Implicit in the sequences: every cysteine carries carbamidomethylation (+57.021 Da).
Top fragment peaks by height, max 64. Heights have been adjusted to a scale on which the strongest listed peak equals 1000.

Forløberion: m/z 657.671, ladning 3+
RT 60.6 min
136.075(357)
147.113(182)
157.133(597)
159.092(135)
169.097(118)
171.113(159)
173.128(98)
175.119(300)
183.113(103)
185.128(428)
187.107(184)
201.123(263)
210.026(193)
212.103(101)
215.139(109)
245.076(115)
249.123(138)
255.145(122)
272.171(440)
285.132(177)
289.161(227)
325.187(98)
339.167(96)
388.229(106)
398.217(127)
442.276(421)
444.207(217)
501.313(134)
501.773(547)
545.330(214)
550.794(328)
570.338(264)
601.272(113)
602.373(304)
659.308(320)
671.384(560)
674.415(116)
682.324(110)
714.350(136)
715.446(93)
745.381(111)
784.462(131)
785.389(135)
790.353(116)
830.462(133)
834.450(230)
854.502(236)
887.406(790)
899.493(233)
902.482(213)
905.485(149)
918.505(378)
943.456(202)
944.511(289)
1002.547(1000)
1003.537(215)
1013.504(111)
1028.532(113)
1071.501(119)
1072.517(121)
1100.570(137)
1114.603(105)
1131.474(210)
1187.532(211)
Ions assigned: y1 +R (175.12), y2 +P (272.17), y4 +GL (442.28), y5 +Q (570.34), y6 +T (671.38), y7 +I (784.46), y8 +D (899.49), y9 +E (1028.53), b2 +TF (249.12), b6 (601.27), b7 +I (714.35), b8 +A (785.39), b10 +SA (943.46), b11 +E (1072.52), b12 +D (1187.53), y2-NH3 (255.15)
Peptide candidates:
- TFHTGGIASAEDITQGLPR, probability 99%
PTMs: none
Molecular formula: C85H135N25O29
Calculated monoisotopic mass: 1969.9858 Da
Intensity explained: 25%
Bond coverage: 12 of 18
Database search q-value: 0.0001
Precursor neutral mass: 1969.991 Da
Residues whose order the peaks leave open: T1-F2, H3-G6, S9-A10, G16-L17

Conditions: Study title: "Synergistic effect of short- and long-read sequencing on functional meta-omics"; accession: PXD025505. The study compares short-read, long-read and hybrid metagenomic assemblies for gene and protein prediction. For one human fecal sample from a healthy volunteer, metatranscriptomic and metaproteomic data were used to check the metagenome-based protein predictions. The single metaproteomic run is searched against the predicted protein databases. Sample conditions: organism: human gut metagenome; material: feces; clinical group: healthy; extract: protein fraction from sequential DNA/RNA/protein extraction, in-gel tryptic digest. Digest: trypsin. Which instrument? Q Exactive HF.